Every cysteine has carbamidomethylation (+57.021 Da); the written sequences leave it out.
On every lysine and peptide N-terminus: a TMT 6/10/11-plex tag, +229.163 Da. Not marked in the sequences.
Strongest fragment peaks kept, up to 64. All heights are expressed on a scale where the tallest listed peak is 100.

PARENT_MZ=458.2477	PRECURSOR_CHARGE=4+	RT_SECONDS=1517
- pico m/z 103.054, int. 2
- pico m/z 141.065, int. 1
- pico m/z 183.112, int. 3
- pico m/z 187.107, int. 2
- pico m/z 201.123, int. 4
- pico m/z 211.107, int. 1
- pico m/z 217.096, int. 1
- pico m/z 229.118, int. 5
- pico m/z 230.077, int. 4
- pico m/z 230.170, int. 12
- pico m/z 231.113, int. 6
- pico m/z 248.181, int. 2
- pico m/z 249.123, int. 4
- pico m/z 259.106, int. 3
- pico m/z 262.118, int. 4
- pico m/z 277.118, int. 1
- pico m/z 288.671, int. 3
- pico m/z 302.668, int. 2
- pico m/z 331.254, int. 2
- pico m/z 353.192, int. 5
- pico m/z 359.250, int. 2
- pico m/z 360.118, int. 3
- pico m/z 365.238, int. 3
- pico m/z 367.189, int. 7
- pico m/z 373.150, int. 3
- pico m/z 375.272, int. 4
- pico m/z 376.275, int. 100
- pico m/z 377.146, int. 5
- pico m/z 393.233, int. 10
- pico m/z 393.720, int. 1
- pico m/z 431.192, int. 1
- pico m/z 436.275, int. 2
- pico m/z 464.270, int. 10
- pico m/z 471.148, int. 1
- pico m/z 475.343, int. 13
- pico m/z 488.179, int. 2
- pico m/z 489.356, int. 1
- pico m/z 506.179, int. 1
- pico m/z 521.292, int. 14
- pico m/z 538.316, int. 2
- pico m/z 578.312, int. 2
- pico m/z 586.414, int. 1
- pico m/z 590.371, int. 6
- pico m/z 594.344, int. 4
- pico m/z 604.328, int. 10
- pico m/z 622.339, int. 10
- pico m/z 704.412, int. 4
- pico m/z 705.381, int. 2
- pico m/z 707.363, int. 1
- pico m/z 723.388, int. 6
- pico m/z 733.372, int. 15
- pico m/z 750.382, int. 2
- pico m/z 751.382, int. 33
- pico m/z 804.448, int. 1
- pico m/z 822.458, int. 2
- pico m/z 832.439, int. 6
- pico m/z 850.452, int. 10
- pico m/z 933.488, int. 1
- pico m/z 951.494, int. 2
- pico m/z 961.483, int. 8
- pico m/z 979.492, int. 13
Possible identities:
1. YAGTEVEFNDVK (0.99)
Elemental formula: C77[13C]8H130N16[15N]2O26
Calculated mass: 1828.9613 Da
Mass error: +0.2 ppm
Bonds covered: 11 of 11
Protein: 20 kDa chaperonin, chloroplastic (CPN20, O65282)
Species: Arabidopsis thaliana
Observed mass: 1828.962 Da
Peak annotations: 376.28 y1; 751.38 b5; 733.37 b5-H2O; 521.29 b3; 979.49 b7; 475.34 y2; 230.17 whole tag; 393.23 b1; 464.27 b2; 622.34 b4; 604.33 b4-H2O; 850.45 b6; 961.48 b7-H2O; 590.37 y3; 832.44 b6-H2O; 723.39 a5; 229.12 EV internal; 377.15 FND internal; 201.12 EV-CO internal; 262.12 FN internal; 704.41 y4; 249.12 EF-CO internal; 230.08 ND internal; 594.34 a4; 365.24 a1; 259.11 EF-H2O internal; 822.46 a6; 359.25 y1-NH3; 436.28 a2; 951.49 a7; 211.11 EV-H2O internal; 277.12 EF internal

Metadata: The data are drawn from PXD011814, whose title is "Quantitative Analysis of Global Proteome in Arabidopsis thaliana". Source organism: Arabidopsis thaliana. The sample: material: seedling. Digestion was done with trypsin. Which instrument and fragmentation? Q Exactive and HCD.